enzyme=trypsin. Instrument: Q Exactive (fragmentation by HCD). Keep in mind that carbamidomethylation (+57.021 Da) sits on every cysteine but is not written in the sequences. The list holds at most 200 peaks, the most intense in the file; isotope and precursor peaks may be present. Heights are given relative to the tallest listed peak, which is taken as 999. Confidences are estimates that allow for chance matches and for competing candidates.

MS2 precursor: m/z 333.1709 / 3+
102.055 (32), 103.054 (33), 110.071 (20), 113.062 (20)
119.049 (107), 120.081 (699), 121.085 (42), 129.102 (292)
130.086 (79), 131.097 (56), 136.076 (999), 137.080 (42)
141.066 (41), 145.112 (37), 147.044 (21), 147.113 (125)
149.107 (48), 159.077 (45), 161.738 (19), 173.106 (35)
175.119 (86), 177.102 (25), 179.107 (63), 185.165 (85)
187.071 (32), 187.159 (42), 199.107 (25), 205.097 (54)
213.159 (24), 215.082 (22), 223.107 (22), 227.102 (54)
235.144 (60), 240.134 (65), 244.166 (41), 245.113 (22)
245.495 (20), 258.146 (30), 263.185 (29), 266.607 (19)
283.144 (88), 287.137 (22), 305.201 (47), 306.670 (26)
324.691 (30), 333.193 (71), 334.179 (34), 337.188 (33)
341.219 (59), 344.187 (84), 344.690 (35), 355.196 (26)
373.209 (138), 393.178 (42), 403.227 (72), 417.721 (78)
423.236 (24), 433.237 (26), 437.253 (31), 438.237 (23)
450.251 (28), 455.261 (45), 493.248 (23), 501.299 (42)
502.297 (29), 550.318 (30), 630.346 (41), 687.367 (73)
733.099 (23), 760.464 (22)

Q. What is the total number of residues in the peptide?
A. 8 residues in total.

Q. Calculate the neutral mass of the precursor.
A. 996.491 Da. Working: subtract the proton mass 1.00728 from the m/z, then multiply by 3.

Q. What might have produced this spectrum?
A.
1. YFGEKPEK | confident, 99%

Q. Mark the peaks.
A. 136.076 = immonium Y; 120.081 = immonium F; 129.102 = y1-H2O; 373.209 = y3; 147.113 = y1; 283.144 = a2; 344.187 = y6²⁺; 130.086 = y1-NH3; 417.721 = y7²⁺; 687.367 = y6; 205.097 = internal FG; 227.102 = internal PE; 159.077 = internal GE-CO; 137.080 = immonium Y 13C; 121.085 = immonium F 13C; 501.299 = y4; 630.346 = y5; 344.690 = y6²⁺ 13C; 187.071 = internal GE; 102.055 = immonium E; 258.146 = y2-H2O; 355.196 = y3-H2O; 306.670 = y5-H2O²⁺; 199.107 = internal PE-CO; 177.102 = internal FG-CO

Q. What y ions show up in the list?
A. y1, y3, y4, y5, y6 and y7.